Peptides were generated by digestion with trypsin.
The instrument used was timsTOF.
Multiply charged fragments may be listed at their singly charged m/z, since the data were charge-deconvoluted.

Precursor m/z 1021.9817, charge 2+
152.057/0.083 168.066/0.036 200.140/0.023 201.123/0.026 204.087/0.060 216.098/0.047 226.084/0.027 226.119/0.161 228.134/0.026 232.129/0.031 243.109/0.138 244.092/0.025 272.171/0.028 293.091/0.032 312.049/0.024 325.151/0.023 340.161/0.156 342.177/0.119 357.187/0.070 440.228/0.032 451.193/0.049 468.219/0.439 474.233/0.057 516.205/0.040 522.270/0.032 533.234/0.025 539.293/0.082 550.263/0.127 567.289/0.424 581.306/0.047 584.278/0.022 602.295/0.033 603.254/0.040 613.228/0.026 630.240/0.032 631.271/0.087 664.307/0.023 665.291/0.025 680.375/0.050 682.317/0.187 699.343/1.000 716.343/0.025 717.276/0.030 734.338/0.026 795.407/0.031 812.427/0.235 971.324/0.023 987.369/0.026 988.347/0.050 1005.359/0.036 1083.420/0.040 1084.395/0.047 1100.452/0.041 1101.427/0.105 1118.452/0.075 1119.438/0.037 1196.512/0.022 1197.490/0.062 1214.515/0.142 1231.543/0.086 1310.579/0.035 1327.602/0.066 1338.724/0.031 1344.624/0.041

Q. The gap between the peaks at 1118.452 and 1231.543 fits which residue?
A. Gap 113.091: leucine or isoleucine (L/I), residue mass 113.084.

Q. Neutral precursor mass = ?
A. Evaluating 2 × (m/z − 1.00728) gives 2041.949 Da.

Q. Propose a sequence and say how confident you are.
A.
- NTNDANSC[+57.0215]QIIIPQNQVN (prob. 0.99)

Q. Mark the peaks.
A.
200.140 → QV-CO internal
216.098 → b2
226.119 → PQ internal
228.134 → QV internal
232.129 → y2
243.109 → QN internal
340.161 → PQN internal
342.177 → y3-H2O
468.219 → PQNQ internal
474.233 → y4
516.205 → b5
567.289 → PQNQV internal
602.295 → y5
613.228 → b6-NH3
630.240 → b6
682.317 → y6-NH3
699.343 → y6
717.276 → b7
795.407 → y7-NH3
812.427 → y7
987.369 → b9-H2O
988.347 → b9-NH3
1005.359 → b9
1100.452 → b10-H2O
1101.427 → b10-NH3
1118.452 → b10
1214.515 → b11-NH3
1231.543 → b11
1327.602 → b12-NH3
1344.624 → b12

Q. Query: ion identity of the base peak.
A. m/z 699.343 corresponds to y6, i.e. the last 6 residues (PQNQVN), charge 1+.